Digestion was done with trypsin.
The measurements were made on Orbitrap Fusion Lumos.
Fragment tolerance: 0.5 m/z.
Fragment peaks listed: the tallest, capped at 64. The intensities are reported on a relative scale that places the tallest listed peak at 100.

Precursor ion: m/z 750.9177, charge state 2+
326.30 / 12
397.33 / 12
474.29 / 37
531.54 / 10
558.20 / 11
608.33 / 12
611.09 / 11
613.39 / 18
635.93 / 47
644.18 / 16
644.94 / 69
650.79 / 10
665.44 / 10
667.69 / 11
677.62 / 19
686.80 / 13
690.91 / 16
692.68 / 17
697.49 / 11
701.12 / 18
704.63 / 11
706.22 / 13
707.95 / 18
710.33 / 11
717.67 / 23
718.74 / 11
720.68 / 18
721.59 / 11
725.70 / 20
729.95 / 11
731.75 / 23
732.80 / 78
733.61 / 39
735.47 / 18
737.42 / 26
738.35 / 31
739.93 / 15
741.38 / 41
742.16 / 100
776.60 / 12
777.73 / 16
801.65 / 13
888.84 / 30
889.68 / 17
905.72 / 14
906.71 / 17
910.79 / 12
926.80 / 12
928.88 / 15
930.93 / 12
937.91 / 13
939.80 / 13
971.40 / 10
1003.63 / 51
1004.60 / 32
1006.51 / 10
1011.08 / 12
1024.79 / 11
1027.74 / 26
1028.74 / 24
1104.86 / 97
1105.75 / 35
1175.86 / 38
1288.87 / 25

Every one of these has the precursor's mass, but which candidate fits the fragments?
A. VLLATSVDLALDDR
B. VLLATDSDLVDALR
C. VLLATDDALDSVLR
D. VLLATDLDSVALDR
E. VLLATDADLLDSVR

VLLATDSDLVDALR, labeled B. Per candidate, the matched b and y ions number 8 for A, 15 for B, 12 for C, 13 for D and 10 for E.

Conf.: very strong
Labelled peaks: b(3) 326.30, b(4) 397.33, y(4) 474.29, b(6) 613.39, y(12)++ 644.94, y(6) 686.80, precursor-H2O++ 742.16, y(7) 801.65, y(8) 888.84, y(8) M+1 889.68, b(9)-H2O 910.79, y(9) 1003.63, y(9) M+1 1004.60, b(10) 1027.74, y(10) 1104.86, y(10) M+1 1105.75, y(11) 1175.86, y(12) 1288.87